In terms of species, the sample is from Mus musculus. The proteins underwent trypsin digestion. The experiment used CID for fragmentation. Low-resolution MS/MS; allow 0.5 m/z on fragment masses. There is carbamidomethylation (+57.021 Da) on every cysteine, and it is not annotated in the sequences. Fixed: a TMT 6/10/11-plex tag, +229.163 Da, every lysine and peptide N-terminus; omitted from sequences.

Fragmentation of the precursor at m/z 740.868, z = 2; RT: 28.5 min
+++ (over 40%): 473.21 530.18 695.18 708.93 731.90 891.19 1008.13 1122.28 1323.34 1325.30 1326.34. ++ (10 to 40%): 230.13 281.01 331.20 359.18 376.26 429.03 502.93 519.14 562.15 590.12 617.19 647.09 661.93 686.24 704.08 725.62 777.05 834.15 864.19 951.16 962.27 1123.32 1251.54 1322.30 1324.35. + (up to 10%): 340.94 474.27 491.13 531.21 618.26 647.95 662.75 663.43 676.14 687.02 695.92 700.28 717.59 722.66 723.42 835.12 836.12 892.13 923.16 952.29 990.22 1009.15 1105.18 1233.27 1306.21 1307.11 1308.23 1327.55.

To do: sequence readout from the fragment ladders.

The precursor sits at m/z 740.868 with charge 2+, so the neutral mass is 1479.721 Da.

The y series goes from the C-terminus, and its starting value is water plus a proton (19.018):
y1 376.26: +357.24 = K(+229.16)
y2 473.21: +96.95 = P
y3 530.18: +56.97 = G
y4 617.19: +87.01 = S
y5 777.05: +159.86 = C(+57.02)
y6 834.15: +57.10 = G
y7 891.19: +57.04 = G
y8 962.27: +71.08 = A
y9 1122.28: +160.01 = C(+57.02)
From the final y ion to the whole peptide (MH+): 358.45 = E with the terminal +229.16

Stepping through the b ions from the N-terminus, beginning from a proton (1.007):
b1 359.18: +358.17 = E with the terminal +229.16
b2 519.14: +159.96 = C(+57.02)
b3 590.12: +70.98 = A
b4 647.09: +56.97 = G
b5 704.08: +56.99 = G
b6 864.19: +160.11 = C(+57.02)
b7 951.16: +86.97 = S
b8 1008.13: +56.97 = G
b9 1105.18: +97.05 = P
End of the b ladder to MH+ - H2O: 357.54 = K(+229.16)

It matches ECAGGCSGPK, which is 1479.722 Da by calculation.

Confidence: 99%
Fragment ions: 331.20 = a1, 359.18 = b1, 376.26 = y1, 473.21 = y2, 474.27 = y2 13C, 491.13 = a2, 519.14 = b2, 530.18 = y3, 531.21 = y3 13C, 562.15 = a3, 590.12 = b3, 617.19 = y4, 618.26 = y4 13C, 647.09 = b4, 647.95 = b4 13C, 676.14 = a5, 686.24 = b5-H2O, 704.08 = b5, 731.90 = precursor-H2O^2, 777.05 = y5, 834.15 = y6, 835.12 = y6 13C, 836.12 = a6, 864.19 = b6, 891.19 = y7, 892.13 = y7 13C, 923.16 = a7, 951.16 = b7, 952.29 = b7 13C, 962.27 = y8, 990.22 = b8-H2O, 1008.13 = b8, 1009.15 = b8 13C, 1105.18 = b9, 1122.28 = y9, 1123.32 = y9 13C